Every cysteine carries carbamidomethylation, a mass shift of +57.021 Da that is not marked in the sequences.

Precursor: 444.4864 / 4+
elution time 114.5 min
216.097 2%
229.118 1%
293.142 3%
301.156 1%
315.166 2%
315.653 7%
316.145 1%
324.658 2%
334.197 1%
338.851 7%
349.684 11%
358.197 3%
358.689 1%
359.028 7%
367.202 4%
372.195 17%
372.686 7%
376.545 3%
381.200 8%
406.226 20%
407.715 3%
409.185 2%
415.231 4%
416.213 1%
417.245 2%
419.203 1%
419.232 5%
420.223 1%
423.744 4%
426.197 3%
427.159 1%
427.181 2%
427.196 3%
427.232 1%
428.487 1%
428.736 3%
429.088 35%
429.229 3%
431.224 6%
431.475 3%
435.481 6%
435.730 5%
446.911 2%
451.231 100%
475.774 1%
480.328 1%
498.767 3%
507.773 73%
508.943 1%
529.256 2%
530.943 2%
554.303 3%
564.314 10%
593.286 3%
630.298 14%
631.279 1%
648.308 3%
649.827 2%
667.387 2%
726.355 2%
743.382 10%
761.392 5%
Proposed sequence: EGHLPNLLSM(+15.99)IHIER
Probability: 0.99
Modified residues: oxidation on M10 | Theoretical neutral mass: 1773.9196 Da | Error: -1.7 ppm | Bond coverage: 8 of 14 | Protein's organism: Mus musculus | Measured neutral mass: 1773.916 Da | Order not shown by the fragments: E1-L4, P5-N6, I13-R15
Peak labels:
216.097 2% unassigned
229.118 1% unassigned
293.142 3% unassigned
301.156 1% y7+++
315.166 2% unassigned
315.653 7% b6-H2O++
316.145 1% b6-NH3++
324.658 2% b6++
334.197 1% y5++
338.851 7% y8+++
349.684 11% unassigned
358.197 3% unassigned
358.689 1% unassigned
359.028 7% unassigned
367.202 4% unassigned
372.195 17% b7-H2O++
372.686 7% b7-NH3++
376.545 3% y9+++
381.200 8% b7++
406.226 20% unassigned
407.715 3% y6++
409.185 2% unassigned
415.231 4% unassigned
416.213 1% unassigned
417.245 2% y3
419.203 1% b4-H2O
419.232 5% y7-CH4SO++
420.223 1% unassigned
423.744 4% unassigned
426.197 3% unassigned
427.159 1% unassigned
427.181 2% unassigned
427.196 3% unassigned
427.232 1% unassigned
428.487 1% prec-CH4SO++++
428.736 3% b8-H2O++
429.088 35% unassigned
429.229 3% b8-NH3++
431.224 6% unassigned
431.475 3% unassigned
435.481 6% unassigned
435.730 5% unassigned
446.911 2% y11+++
451.231 100% y7++
475.774 1% y8-CH4SO++
480.328 1% unassigned
498.767 3% y8-H2O++
507.773 73% y8++
508.943 1% unassigned
529.256 2% unassigned
530.943 2% unassigned
554.303 3% y4
564.314 10% y9++
593.286 3% unassigned
630.298 14% b6-H2O
631.279 1% b6-NH3
648.308 3% b6
649.827 2% unassigned
667.387 2% y5
726.355 2% unassigned
743.382 10% b7-H2O
761.392 5% b7

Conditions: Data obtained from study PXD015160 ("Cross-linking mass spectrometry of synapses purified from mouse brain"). The analysed material came from Mus musculus. Recorded for this sample: material: hippocampal synaptosomes; treatment: DSSO cross-linking. The protease used was trypsin. Instrument: LTQ Orbitrap; fragmentation: CID.